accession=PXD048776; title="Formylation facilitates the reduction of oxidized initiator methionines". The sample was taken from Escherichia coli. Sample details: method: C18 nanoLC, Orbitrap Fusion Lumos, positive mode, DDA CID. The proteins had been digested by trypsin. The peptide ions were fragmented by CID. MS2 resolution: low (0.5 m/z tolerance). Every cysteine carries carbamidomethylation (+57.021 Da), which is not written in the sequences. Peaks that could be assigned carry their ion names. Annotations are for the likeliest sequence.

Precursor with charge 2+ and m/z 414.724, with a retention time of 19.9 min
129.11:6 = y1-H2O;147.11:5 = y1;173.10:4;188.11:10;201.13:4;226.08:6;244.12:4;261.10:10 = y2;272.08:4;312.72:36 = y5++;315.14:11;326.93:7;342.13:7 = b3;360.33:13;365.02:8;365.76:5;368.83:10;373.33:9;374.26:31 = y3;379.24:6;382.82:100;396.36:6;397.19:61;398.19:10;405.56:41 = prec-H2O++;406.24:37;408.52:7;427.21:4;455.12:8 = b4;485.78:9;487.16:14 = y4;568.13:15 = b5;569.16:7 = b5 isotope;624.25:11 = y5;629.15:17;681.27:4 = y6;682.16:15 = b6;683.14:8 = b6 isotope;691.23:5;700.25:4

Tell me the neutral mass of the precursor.
827.433 Da, which is the difference m/z − 1.00728 multiplied by 2.

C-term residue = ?
The residue is lysine (K).

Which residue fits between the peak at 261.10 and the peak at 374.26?
The gap is 113.16, which matches leucine or isoleucine (L/I), residue mass 113.08.

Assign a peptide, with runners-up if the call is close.
#1 M(+15.99)GHLLNK | 99%

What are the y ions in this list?
y1, y2, y3, y4, y5 and y6.

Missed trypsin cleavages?
No.